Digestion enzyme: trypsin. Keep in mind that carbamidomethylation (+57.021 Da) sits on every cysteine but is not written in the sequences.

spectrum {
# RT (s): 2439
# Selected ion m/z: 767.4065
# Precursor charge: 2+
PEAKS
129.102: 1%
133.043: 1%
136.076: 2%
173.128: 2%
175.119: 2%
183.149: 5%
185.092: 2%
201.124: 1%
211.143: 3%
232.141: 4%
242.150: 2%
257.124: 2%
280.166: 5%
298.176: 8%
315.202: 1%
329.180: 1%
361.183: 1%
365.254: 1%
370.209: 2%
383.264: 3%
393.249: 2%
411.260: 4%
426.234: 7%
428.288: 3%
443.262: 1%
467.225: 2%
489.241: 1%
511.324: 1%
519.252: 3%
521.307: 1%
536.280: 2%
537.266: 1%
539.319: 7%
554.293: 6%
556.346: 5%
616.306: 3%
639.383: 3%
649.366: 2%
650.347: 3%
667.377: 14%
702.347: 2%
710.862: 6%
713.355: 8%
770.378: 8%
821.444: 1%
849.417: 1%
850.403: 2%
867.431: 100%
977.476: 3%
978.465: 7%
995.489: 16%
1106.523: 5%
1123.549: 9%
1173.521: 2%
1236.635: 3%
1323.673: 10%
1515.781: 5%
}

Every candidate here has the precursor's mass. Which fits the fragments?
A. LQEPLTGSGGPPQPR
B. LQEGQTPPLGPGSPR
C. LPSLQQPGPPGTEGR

It's C: LPSLQQPGPPGTEGR. The b and y ion matches total 3 for A, 3 for B and 19 for C.

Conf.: 99%
Assignments: 173.128: internal SL-CO, 175.119: y1, 183.149: a2, 185.092: internal PS, 201.124: internal SL, 211.143: b2, 232.141: y2, 242.150: internal LQ, 257.124: internal QQ, 280.166: b3-H2O, 298.176: b3, 329.180: internal SLQ, 361.183: y3, 370.209: internal LQQ, 383.264: a4, 393.249: b4-H2O, 411.260: b4, 426.234: internal PSLQ, 489.241: y10-H2O++, 511.324: a5, 519.252: y5, 521.307: b5-H2O, 539.319: b5, 554.293: internal PSLQQ, 616.306: y6, 639.383: a6, 649.366: b6-H2O, 650.347: b6-NH3, 667.377: b6, 702.347: y14-NH3++, 710.862: y14++, 713.355: y7, 770.378: y8, 821.444: b8, 849.417: y9-H2O, 850.403: y9-NH3, 867.431: y9, 977.476: y10-H2O, 978.465: y10-NH3, 995.489: y10, 1106.523: y11-NH3, 1123.549: y11, 1236.635: y12, 1323.673: y13